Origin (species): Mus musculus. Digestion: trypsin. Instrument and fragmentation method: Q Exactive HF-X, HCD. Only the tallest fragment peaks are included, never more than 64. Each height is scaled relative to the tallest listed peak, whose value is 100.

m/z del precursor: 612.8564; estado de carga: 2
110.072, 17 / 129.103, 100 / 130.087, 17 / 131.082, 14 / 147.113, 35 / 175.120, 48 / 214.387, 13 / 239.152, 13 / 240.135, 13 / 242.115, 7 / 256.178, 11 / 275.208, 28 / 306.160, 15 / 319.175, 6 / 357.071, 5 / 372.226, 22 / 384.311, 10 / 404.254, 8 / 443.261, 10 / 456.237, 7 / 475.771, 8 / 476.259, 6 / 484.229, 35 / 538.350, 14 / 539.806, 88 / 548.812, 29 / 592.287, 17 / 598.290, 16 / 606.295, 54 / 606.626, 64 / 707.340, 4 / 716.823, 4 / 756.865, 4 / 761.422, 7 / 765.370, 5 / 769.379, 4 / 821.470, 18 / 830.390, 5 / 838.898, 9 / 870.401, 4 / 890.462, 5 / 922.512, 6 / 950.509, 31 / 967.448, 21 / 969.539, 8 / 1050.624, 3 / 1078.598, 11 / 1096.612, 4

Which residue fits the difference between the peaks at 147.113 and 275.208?
Gap of 128.095 observed, consistent with residue mass 128.095 for lysine (K).

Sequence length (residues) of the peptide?
Its length is 11 residues.

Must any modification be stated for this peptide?
No.

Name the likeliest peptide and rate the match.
{"VRGPKGPEEKK": "99%"}

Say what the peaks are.
y1-H2O = 129.103 | b10²⁺ = 539.806 | y1 = 147.113 | b9 = 950.509 | y2 = 275.208 | b8 = 821.470 | y1-NH3 = 130.087 | b5 = 538.350 | b2-NH3 = 239.152 | b10 = 1078.598 | b2 = 256.178 | y3 = 404.254 | y9 = 969.539 | a9 = 922.512

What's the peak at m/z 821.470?
Ion b8 is the peak at m/z 821.470: the first 8 residues (VRGPKGPE), charge 1+.

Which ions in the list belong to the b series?
b2, b5, b8, b9 and b10.